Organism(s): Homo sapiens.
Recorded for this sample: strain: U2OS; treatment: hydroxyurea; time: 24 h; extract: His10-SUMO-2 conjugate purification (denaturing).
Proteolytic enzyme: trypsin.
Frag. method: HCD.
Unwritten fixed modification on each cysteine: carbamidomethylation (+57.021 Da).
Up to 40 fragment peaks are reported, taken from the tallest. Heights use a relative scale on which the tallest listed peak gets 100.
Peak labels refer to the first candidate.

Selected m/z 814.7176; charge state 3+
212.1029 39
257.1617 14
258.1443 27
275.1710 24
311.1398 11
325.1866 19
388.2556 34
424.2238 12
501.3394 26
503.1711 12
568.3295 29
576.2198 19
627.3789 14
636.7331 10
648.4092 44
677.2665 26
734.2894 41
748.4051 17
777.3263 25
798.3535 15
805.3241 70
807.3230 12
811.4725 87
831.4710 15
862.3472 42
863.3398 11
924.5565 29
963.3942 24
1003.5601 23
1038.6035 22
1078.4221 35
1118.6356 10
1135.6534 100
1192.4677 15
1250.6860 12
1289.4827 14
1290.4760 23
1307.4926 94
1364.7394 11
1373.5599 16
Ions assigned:
  275.17 y2 +QK
  388.26 y3 +I
  501.34 y4 +L
  648.41 y5 +F
  811.47 y6 +Y
  924.56 y7 +I
  1038.60 y8 +N
  1135.65 y9 +P
  568.33 y9 2+
  1250.69 y10 +D
  576.22 b5
  677.27 b6 +T
  734.29 b7 +G
  805.32 b8 +A
  862.35 b9 +G
  963.39 b10 +T
  1078.42 b11 +D
  1192.47 b12 +N
  1307.49 b13 +D
  257.16 y2-H2O
  258.14 y2-NH3
  1118.64 y9-NH3
  1289.48 b13-H2O
  1290.48 b13-NH3
  777.33 a8
  212.10 int. PN
  311.14 int. YF
  325.19 int. PNI
  424.22 int. IYF
  748.41 int. PNIYFL
Assignment: RDCGSTGAGTDNDPNIYFLIQK
Estimated confidence: 0.99
Molecular formula: C103H160N30O37S | Calculated mass: 2441.1281 Da | Mass error: +1.2 ppm | Intensity explained: 88% | Bonds covered: 16 of 21 | Species: Homo sapiens | Observed mass: 2441.131 Da